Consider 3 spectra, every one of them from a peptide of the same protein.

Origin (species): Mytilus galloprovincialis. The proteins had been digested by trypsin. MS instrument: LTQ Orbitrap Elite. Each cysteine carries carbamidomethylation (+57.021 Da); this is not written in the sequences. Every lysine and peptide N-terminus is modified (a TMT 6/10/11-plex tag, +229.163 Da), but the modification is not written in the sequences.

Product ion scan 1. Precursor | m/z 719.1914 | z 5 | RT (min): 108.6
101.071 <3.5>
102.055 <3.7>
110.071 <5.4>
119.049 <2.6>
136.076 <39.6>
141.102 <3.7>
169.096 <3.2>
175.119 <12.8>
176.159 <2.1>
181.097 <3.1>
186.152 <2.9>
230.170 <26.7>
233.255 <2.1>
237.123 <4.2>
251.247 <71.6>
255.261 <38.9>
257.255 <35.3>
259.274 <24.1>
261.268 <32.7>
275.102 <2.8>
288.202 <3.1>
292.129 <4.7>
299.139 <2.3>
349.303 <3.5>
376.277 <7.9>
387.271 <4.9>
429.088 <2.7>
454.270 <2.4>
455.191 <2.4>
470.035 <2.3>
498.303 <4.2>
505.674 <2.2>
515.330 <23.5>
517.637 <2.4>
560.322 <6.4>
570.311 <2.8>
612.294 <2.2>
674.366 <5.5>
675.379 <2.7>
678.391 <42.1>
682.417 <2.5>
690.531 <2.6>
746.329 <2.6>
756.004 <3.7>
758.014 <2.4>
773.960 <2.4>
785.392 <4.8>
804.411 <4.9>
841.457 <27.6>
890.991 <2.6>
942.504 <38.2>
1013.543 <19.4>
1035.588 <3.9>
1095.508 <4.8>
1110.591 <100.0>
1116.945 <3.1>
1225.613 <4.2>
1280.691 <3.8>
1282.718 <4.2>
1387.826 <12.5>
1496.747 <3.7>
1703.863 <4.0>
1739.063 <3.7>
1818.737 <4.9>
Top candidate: KKPACDYEENSKDPATYYQVLR (99%)
Ion assignments: 1110.59 is y_9, 678.39 is y_5, 136.08 is Imm-Y, 942.50 is y_7, 841.46 is y_6, 230.17 is intact tag, 515.33 is y_4, 1013.54 is y_8, 175.12 is y_1, 1387.83 is b_6, 560.32 is int(SKD), 674.37 is int(NSKD), 387.27 is y_3, 292.13 is int(YQ), 1225.61 is y_10, 498.30 is y_4-17, 102.06 is Imm-E, 141.10 is int(PA-28), 101.07 is Imm-Q, 169.10 is int(PA), 288.20 is y_2, 517.64 is b_7(3+), 455.19 is int(YYQ)

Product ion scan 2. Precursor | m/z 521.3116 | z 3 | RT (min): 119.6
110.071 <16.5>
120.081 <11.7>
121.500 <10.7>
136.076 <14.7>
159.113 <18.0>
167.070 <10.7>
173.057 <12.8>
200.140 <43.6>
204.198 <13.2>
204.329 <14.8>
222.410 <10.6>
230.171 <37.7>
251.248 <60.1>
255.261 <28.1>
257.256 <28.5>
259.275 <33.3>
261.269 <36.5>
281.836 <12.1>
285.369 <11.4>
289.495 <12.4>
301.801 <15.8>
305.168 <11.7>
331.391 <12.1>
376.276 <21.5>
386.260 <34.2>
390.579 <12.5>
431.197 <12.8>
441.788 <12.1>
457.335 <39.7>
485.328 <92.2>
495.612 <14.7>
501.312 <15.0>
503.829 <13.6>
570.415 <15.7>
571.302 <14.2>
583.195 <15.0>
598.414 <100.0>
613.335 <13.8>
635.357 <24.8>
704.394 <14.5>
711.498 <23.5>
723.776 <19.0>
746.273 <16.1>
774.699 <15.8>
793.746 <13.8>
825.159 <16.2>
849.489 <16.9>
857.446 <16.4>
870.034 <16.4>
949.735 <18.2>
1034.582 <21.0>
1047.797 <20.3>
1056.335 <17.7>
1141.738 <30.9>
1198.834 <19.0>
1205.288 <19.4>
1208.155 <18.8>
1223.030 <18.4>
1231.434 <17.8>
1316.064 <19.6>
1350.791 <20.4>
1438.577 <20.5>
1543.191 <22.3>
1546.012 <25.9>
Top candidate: VGVIITDGDSK (99%)
Ion assignments: 598.41 is b_4, 485.33 is b_3, 457.34 is a_3, 230.17 is intact tag, 386.26 is b_2, 635.36 is y_4, 711.50 is b_5, 376.28 is y_1, 570.42 is a_4

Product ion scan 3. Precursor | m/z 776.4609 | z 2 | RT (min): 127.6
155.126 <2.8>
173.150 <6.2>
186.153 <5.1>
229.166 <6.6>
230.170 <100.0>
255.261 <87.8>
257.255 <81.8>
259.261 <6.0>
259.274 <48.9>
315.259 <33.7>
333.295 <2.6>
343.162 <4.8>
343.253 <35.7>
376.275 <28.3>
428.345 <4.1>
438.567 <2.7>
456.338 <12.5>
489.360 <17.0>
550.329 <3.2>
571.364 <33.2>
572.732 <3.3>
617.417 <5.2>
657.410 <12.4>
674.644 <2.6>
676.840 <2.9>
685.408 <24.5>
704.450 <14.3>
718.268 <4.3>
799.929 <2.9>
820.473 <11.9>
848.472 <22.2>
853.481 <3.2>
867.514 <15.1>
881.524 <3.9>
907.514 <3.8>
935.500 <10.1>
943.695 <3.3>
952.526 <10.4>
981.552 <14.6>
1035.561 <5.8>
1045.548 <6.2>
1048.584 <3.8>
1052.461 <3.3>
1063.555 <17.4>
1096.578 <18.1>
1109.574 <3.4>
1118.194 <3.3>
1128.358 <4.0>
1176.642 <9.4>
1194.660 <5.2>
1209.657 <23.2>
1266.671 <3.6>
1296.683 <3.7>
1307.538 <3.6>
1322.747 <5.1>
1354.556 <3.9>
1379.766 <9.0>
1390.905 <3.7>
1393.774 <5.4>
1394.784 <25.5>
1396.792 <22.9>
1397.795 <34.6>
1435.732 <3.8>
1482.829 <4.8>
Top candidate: IIDNYSQLK (99%)
Ion assignments: 230.17 is intact tag, 343.25 is b_1, 315.26 is a_1, 571.36 is b_3, 376.28 is y_1, 685.41 is b_4, 1209.66 is y_8, 848.47 is b_5, 1096.58 is y_7, 1063.56 is b_7, 489.36 is y_2, 867.51 is y_5, 981.55 is y_6, 704.45 is y_4, 456.34 is b_2, 657.41 is a_4, 820.47 is a_5, 935.50 is b_6, 1176.64 is b_8, 1045.55 is b_7-18, 1035.56 is a_7, 617.42 is y_3, 343.16 is int(IDN), 428.35 is a_2

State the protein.
Uncharacterized protein (MGAL_10B005637, A0A8B6FYG0).

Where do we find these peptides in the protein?
VGVIITDGDSK (550-560), IIDNYSQLK (606-614), KKPACDYEENSKDPATYYQVLR (788-809).

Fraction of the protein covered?
The peptides cover 42 of the 1011 residues, i.e. 4%.